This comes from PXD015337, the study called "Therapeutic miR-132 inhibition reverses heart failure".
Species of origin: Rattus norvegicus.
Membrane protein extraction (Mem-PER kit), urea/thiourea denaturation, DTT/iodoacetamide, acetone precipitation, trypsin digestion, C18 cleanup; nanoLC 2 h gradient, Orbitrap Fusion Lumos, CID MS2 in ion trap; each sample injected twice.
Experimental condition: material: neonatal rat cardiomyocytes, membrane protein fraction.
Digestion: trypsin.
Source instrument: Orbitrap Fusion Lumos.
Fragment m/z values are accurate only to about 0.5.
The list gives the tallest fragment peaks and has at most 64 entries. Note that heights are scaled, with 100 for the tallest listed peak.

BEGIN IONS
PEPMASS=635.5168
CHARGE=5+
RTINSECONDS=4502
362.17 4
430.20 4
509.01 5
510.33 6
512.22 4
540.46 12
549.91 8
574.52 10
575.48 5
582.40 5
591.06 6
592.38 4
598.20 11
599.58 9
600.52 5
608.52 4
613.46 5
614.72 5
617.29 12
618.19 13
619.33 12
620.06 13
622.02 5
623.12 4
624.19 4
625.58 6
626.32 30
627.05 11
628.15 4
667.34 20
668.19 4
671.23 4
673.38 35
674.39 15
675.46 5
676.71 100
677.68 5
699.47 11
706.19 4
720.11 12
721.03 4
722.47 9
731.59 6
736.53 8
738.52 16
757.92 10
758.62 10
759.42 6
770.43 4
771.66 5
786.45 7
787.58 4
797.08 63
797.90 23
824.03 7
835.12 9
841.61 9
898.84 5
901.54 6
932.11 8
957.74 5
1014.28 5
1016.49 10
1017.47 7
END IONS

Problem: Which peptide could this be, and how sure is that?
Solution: MHAAYIRPGGVHQDLPLGLMDDIYEFSK
Conf.: 0.99

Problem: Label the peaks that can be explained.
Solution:
m/z 510.33: y4
m/z 673.38: y5
m/z 786.45: y6
m/z 901.54: y7
m/z 1016.49: y8
m/z 549.91: b15 3+
m/z 620.06: b17 3+
m/z 957.74: b18 2+
m/z 1014.28: b19 2+
m/z 676.71: b19 3+
m/z 797.08: b22 3+
m/z 932.11: b25 3+
m/z 574.52: y9 2+ or b5
m/z 758.62: b14-H2O 2+ or b21 3+
m/z 674.39: y5 isotope
m/z 787.58: y6 isotope
m/z 1017.47: y8 isotope

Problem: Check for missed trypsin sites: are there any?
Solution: None were missed.